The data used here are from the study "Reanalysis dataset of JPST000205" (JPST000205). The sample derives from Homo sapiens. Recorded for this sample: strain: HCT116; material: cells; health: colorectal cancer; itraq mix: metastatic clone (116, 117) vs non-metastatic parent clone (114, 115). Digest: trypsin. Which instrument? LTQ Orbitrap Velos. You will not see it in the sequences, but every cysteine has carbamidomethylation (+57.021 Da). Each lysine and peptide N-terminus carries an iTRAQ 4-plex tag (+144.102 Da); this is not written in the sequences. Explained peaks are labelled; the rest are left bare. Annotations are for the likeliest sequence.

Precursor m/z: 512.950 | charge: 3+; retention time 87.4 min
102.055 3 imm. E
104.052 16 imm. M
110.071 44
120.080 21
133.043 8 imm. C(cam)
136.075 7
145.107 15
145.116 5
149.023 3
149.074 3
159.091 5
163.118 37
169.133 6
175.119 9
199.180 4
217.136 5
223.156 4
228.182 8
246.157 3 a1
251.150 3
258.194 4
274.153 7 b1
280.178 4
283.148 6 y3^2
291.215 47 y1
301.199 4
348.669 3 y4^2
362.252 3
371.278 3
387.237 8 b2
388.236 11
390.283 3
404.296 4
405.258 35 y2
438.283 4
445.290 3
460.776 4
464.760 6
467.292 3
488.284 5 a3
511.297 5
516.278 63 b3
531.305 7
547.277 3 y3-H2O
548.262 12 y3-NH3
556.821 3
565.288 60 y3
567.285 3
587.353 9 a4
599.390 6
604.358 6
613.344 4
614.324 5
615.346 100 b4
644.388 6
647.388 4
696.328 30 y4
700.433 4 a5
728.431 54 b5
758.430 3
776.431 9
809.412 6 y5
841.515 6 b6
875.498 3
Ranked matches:
- ELEVLLMCNK [0.99]
Mods: only the fixed ones; Molecular formula: C61[13C]6H117N15[15N]2O19S2; Theoretical neutral mass: 1535.8295 Da; Intensity explained: 62%; Bond coverage: 9 of 9; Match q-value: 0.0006; Precursor neutral mass: 1535.828 Da; Residues the ladder does not order: none